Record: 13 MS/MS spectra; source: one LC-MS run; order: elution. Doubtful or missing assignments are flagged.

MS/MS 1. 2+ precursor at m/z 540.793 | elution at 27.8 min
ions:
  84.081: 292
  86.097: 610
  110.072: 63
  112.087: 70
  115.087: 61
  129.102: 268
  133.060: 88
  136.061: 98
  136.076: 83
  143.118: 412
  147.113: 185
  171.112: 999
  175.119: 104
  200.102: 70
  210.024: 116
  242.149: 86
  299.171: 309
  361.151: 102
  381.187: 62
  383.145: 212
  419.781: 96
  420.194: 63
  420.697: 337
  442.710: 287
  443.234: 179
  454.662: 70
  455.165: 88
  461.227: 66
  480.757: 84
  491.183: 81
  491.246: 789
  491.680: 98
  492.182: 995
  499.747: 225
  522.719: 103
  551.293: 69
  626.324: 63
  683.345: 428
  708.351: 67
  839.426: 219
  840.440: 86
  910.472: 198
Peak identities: -
Sequences that fit: unknown

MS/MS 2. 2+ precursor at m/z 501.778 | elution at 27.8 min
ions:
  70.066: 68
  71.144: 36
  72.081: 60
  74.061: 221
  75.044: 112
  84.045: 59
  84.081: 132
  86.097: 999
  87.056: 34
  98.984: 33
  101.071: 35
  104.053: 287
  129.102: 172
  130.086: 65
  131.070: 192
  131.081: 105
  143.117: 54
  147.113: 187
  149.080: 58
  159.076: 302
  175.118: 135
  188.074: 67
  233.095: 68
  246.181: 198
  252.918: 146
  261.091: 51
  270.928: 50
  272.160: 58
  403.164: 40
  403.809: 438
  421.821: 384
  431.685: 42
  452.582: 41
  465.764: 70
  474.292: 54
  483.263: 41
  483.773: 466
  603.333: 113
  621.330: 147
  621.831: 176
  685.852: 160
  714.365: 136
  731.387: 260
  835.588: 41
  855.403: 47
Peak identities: -
Sequences that fit: no confident match

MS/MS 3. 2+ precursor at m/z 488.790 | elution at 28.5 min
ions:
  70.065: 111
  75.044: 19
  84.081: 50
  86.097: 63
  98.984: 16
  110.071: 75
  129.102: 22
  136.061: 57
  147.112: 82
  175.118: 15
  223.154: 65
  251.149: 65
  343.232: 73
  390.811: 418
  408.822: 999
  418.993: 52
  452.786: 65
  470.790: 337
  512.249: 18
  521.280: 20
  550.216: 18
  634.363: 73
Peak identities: -
Sequences that fit: no peptide assigned

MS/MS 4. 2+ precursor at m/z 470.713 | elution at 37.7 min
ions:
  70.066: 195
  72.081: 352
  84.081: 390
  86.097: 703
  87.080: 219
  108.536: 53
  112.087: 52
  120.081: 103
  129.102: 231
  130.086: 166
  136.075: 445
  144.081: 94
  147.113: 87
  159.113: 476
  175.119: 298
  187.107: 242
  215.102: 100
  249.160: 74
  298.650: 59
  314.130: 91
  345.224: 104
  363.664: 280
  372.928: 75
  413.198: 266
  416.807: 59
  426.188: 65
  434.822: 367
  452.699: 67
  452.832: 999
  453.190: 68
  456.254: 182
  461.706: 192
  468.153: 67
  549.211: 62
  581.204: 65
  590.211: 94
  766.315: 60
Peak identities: -
Sequences that fit: no peptide assigned

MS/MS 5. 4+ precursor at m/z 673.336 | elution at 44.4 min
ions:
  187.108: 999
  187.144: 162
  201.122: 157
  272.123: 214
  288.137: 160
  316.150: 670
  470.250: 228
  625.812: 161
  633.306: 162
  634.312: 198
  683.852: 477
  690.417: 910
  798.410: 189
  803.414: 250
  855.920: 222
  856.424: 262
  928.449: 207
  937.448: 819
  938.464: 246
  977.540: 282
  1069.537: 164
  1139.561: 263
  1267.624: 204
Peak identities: -
Sequences that fit: unidentified

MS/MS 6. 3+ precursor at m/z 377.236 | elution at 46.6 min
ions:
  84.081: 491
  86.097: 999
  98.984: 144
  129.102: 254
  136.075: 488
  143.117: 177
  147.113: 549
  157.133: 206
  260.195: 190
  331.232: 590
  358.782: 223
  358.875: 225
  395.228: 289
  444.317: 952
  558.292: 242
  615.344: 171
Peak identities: -
Sequences that fit: unknown

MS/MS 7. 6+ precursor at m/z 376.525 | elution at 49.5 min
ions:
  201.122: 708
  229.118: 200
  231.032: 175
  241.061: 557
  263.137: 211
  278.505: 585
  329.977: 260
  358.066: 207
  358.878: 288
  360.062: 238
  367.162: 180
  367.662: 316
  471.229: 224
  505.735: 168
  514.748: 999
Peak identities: -
Sequences that fit: none found

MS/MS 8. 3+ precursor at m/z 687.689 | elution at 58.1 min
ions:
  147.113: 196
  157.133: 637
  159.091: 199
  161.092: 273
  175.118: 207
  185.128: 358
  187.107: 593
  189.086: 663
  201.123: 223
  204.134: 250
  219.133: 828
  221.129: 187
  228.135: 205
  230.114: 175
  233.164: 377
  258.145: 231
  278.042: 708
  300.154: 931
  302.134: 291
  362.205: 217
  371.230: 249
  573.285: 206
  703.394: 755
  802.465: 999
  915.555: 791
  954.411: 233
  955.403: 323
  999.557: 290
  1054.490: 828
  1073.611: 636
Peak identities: -
Sequences that fit: no peptide assigned

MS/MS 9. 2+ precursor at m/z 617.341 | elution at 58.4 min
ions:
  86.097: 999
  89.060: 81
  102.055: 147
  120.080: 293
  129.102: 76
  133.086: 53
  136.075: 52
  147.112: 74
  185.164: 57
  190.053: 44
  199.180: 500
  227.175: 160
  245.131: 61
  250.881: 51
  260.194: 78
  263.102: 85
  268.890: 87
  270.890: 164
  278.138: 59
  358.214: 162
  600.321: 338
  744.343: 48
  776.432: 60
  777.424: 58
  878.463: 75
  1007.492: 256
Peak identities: {"y1 +K": 147.11, "y2 +L": 260.19, "y8": 878.46, "y9 +E": 1007.49, "b2 +IL": 227.18, "y1-18": 129.10, "a2": 199.18, "internal-DF": 263.10, "imm. L/I": 86.10, "imm. E": 102.06, "imm. F": 120.08}
Sequences that fit: {"ILEDDFAVALK": 0.70}

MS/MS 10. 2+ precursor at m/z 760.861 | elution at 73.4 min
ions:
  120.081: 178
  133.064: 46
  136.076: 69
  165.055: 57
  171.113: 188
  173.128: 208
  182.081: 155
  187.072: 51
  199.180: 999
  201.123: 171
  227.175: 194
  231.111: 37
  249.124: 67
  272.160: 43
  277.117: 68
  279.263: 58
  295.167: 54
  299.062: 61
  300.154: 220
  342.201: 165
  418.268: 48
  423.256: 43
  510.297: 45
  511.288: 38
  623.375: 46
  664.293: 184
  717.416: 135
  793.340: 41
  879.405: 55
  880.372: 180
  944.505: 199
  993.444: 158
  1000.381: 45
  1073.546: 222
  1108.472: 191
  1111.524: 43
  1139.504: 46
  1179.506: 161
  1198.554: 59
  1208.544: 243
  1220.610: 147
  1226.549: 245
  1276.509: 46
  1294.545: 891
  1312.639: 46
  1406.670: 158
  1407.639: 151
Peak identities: -
Sequences that fit: no peptide assigned

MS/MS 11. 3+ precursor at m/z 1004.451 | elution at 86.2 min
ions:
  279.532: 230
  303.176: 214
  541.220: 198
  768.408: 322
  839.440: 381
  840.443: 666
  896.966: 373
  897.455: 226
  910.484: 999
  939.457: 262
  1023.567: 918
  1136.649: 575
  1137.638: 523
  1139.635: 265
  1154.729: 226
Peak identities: -
Sequences that fit: no peptide assigned

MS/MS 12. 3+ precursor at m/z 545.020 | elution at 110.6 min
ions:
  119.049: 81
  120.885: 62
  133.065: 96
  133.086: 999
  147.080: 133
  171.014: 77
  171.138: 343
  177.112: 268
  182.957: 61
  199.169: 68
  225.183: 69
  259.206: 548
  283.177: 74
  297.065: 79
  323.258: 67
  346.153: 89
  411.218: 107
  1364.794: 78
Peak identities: -
Sequences that fit: no confident match

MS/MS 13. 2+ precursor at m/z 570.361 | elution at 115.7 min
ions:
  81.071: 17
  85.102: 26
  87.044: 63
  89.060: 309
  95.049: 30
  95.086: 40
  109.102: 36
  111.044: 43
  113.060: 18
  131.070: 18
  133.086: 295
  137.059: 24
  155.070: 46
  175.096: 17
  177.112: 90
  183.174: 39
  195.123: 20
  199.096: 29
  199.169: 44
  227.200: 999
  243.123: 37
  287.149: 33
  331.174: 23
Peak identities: -
Sequences that fit: {"KIEPGKLNIK": 0.40}

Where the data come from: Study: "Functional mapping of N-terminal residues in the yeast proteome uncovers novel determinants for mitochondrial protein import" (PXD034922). Material from Saccharomyces cerevisiae was analysed. The sample: strain: BY4741; material: cells; genotype: MAK3-protein A tagged; treatment: bait Mak3p (NatC); extract: IgG affinity purification of translating ribosomes (sel-TRAP). Digestion enzyme: trypsin. Mass spectrometer Q Exactive, fragmentation HCD.